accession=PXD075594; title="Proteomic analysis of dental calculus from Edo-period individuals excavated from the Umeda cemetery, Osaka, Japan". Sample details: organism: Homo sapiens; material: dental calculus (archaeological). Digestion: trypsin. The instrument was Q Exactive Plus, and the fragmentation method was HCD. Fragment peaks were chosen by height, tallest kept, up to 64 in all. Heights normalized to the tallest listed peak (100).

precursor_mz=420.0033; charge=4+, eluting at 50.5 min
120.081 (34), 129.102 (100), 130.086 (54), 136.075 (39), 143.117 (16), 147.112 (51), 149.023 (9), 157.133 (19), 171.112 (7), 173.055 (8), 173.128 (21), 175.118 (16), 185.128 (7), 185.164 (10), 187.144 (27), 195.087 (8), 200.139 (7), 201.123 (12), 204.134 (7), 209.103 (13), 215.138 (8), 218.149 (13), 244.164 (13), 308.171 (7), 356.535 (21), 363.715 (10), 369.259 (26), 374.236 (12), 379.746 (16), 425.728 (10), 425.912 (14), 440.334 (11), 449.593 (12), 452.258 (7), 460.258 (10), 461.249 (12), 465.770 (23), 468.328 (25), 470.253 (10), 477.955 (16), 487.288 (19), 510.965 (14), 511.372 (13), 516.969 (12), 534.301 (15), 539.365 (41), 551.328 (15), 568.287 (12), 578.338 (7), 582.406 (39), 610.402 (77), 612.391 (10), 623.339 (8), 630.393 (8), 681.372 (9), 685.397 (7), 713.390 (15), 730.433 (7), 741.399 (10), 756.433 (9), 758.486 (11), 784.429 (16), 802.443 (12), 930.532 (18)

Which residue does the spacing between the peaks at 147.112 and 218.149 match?
The interval measures 71.037 and matches alanine (A), residue mass 71.037.

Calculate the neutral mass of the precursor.
Result 1675.984 Da; calc: (m/z − 1.00728) × 4.

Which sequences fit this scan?
1. RVLVAAHGN(deam)SLRALAK (prob. 0.98)

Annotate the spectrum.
[(129.102, "y1-H2O"), (610.402, "b6"), (130.086, "y1-NH3"), (147.112, "y1"), (539.365, "b5"), (582.406, "a6"), (120.081, "b2-NH3++"), (369.259, "b3"), (468.328, "b4"), (465.770, "y9++"), (356.535, "y10+++"), (487.288, "b14+++"), (157.133, "int AL-CO"), (930.532, "y9"), (379.746, "y7++"), (143.117, "int VA-CO"), (534.301, "y10++"), (425.912, "b12+++"), (510.965, "b15+++"), (209.103, "int AH"), (511.372, "a5"), (218.149, "y2"), (449.593, "b13+++"), (201.123, "y2-NH3"), (374.236, "b7++"), (758.486, "y7"), (440.334, "a4"), (460.258, "b9++"), (173.055, "int GN(deam)"), (195.087, "int HG"), (171.112, "int VA"), (200.139, "y2-H2O"), (185.128, "int AL"), (730.433, "b14++")]

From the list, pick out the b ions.
b3, b4, b5, b6, b7, b9, b12, b13, b14 and b15.

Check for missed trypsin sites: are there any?
Yes, 2: after R1 and R12.

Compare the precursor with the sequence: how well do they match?
Theoretical m/z = 420.0034, thus error = -0.3 ppm.

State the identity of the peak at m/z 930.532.
The peak at m/z 930.532 is assigned to y9, which represents the last 9 residues (GNSLRALAK), charge 1+.